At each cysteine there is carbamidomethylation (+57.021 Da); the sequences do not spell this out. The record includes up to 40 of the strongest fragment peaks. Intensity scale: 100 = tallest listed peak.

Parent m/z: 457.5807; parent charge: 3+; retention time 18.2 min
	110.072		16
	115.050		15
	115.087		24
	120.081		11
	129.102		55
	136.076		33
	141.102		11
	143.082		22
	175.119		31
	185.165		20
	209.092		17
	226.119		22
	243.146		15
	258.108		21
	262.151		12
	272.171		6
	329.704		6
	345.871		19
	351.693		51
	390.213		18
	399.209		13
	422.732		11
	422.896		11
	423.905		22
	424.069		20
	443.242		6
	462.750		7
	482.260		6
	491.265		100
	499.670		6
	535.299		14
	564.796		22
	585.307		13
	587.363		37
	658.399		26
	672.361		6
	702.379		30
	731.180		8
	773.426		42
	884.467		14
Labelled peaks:
* 175.119 = y1
* 262.151 = y2
* 399.209 = y3
* 585.307 = y5
* 884.467 = y7
* 491.265 = y8 2+
* 564.796 = y9 2+
* 243.146 = b2
* 390.213 = b3
* 482.260 = y8-H2O 2+
* 226.119 = b2-NH3
* 110.072 = immonium H
* 120.081 = immonium F
Best hit: NKFPGK(gg)SVHSR (0.99)
Modified residues: a diglycine remnant of ubiquitin on K6
Calculated mass: 1369.7215 Da
Precursor error: -0.9 ppm
Explained intensity: 35%
Bonds covered: 7 of 10
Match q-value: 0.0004
Protein match: 1-acyl-sn-glycerol-3-phosphate acyltransferase epsilon (Agpat5, Q9D1E8)
Measured neutral mass: 1369.720 Da

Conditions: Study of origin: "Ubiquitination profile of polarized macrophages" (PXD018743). The biological material was derived from Mus musculus. Sample conditions: material: macrophages; treatment: vehicle (PBS); extract: K-ε-GG ubiquitin remnant peptide enrichment. Proteins were digested with trypsin. Instrument and fragmentation method: Q Exactive, HCD.